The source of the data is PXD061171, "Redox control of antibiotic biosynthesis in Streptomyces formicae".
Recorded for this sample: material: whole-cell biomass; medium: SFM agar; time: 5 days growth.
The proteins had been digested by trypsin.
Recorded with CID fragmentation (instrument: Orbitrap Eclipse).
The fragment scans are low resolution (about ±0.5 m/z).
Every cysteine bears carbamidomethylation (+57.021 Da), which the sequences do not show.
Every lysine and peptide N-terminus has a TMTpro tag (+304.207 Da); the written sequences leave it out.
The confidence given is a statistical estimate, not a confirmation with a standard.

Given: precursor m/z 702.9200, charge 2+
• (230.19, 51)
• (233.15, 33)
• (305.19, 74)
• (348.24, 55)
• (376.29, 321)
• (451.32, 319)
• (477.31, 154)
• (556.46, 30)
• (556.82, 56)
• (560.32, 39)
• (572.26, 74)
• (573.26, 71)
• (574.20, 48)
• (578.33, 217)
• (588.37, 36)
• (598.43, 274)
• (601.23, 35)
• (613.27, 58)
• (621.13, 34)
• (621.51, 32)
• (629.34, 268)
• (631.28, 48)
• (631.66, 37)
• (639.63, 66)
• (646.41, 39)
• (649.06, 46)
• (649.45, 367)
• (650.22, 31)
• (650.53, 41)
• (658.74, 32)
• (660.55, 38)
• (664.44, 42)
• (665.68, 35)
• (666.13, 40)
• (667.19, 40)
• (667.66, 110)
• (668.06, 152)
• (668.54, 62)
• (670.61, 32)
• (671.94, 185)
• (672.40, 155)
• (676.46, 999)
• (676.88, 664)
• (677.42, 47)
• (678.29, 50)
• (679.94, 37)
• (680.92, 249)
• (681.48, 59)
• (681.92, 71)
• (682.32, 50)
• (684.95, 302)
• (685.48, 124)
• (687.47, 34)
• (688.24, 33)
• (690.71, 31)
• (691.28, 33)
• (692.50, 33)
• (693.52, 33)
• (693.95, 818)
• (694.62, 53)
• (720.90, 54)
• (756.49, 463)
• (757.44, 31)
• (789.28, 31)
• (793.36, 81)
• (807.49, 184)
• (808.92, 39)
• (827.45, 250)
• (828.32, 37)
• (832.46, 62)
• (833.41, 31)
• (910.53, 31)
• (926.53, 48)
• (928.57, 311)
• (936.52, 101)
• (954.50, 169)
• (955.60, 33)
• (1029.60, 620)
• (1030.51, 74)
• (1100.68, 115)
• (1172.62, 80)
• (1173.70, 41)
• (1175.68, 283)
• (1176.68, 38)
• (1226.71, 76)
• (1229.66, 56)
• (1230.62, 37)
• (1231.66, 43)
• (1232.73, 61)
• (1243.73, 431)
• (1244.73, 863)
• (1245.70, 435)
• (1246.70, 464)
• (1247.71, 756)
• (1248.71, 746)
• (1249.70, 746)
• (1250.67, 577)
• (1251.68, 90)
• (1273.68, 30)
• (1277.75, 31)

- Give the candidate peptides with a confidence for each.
  ATTAGTFK
Confidence: 99%

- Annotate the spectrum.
  348.24 (a_1+); 376.29 (b_1+); 451.32 (y_1+); 477.31 (b_2+); 560.32 (b_3-H2O+); 578.33 (b_3+); 598.43 (y_2+); 649.45 (b_4+); 681.48 (y_3-H2O+); 693.95 (p-H2O++); 756.49 (y_4+); 757.44 (y_4+ M+1); 807.49 (b_6+); 827.45 (y_5+); 828.32 (y_5+ M+1); 910.53 (y_6-H2O+); 926.53 (a_7+); 928.57 (y_6+); 936.52 (b_7-H2O+); 954.50 (b_7+); 955.60 (b_7+ M+1); 1029.60 (y_7+); 1030.51 (y_7+ M+1)

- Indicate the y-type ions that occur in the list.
  y1, y2, y4, y5, y6 and y7.

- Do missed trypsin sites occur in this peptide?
  Missed cleavages: none.

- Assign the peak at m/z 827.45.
  m/z 827.45 corresponds to y_5+, i.e. the last 5 residues (AGTFK), charge 1+.